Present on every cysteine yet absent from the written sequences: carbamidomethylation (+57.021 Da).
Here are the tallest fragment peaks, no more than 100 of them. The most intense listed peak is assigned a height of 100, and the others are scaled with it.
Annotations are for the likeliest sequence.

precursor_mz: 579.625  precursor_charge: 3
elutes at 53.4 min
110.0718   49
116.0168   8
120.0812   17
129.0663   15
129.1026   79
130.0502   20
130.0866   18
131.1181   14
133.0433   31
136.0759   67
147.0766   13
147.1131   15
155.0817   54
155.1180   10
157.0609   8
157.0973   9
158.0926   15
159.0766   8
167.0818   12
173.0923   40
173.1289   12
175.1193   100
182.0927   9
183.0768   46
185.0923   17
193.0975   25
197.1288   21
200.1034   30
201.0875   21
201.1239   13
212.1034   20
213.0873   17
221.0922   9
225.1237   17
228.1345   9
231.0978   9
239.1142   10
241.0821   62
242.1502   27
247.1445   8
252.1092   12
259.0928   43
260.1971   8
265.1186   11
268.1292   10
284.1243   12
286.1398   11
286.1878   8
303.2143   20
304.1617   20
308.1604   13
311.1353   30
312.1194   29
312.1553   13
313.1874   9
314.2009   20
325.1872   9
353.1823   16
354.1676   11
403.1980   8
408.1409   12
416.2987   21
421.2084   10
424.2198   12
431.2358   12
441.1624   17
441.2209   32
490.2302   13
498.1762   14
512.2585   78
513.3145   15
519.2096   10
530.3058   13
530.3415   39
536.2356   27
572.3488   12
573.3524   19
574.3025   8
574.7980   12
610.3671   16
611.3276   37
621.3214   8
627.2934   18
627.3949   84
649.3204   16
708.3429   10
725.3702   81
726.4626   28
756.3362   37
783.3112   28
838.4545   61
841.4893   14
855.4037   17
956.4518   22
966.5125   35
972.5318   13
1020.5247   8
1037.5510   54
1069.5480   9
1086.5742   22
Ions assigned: 110.0718 immonium H, 158.0926 y1-NH3+, 173.0923 a2+, 175.1193 y1+, 183.0768 b2-H2O+, 201.0875 b2+, 304.1617 y2+, 312.1194 b3-H2O+, 313.1874 internal-LQA, 441.1624 b4-H2O+, 441.2209 y3+, 512.2585 y4+, 574.3025 y10-H2O++, 574.7980 y10-NH3++, 611.3276 y5+, 708.3429 y6-NH3+, 725.3702 y6+, 838.4545 y7+, 966.5125 y8+, 1020.5247 y9-NH3+, 1037.5510 y9+
Peptide matches: {"EAEELQAQLNVAHER": "99%"}
Chemical formula: C72H117N23O27 | Calculated mass: 1735.8489 Da | Share of listed intensity explained: 33% | Cleavages seen: 10 of 14 | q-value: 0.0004 | Source protein: Ciliary rootlet coiled-coil protein 2 (Crocc2, F6XLV1) | Position in protein: 1052-1066 | Species: Mus musculus | Precursor neutral mass: 1735.853 Da | Order taken from the database: E1-A2, E3-Q6

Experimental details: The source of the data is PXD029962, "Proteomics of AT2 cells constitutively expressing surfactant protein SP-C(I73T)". Sample organism: Mus musculus. Sample conditions: strain: C57BL/6J; material: isolated lung alveolar type 2 cells; genotype: wild type (WT/CreERT). Digested with trypsin. Instrument: Q Exactive HF; fragmentation: HCD.